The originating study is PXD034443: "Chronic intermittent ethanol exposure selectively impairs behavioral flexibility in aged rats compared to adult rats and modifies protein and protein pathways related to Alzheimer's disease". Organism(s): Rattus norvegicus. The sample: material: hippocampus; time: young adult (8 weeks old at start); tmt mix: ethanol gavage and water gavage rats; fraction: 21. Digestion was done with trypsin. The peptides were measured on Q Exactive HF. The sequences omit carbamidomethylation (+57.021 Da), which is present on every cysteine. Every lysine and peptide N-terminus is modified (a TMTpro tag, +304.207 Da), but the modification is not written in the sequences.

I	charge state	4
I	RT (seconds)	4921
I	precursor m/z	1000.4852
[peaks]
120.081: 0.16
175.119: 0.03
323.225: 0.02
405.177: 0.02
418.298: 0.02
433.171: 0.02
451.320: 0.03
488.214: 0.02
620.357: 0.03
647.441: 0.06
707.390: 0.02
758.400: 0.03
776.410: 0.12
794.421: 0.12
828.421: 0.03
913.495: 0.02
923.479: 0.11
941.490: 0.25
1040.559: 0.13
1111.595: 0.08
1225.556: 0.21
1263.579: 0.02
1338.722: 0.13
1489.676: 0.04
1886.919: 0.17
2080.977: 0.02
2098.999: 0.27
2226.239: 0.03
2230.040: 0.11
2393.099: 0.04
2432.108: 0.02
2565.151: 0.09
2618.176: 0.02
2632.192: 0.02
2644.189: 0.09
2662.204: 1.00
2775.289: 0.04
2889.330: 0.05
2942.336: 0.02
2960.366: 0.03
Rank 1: LSDSSFVANLPNGYMPDLQRPESSSSSPASPATER
Conf.: very high, 99%
Modified residues: only the fixed ones
Calculated mass: 3997.9288 Da
Matched intensity: 60%
Bond coverage: 17 of 34
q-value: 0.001
Marked peaks: 120.081 -> F immonium, 175.119 -> y1, 418.298 -> b1, 620.357 -> b3, 707.390 -> b4, 776.410 -> b5-18, 794.421 -> b5, 828.421 -> y8, 913.495 -> a6, 923.479 -> b6-18, 941.490 -> b6, 1040.559 -> b7, 1111.595 -> b8, 1225.556 -> y23^2, 1263.579 -> y13, 1338.722 -> b10, 1489.676 -> y15, 1886.919 -> y18, 2080.977 -> y20-18, 2098.999 -> y20, 2230.040 -> y21, 2393.099 -> y22, 2432.108 -> y23-18, 2644.189 -> y25-17, 2942.336 -> y28-17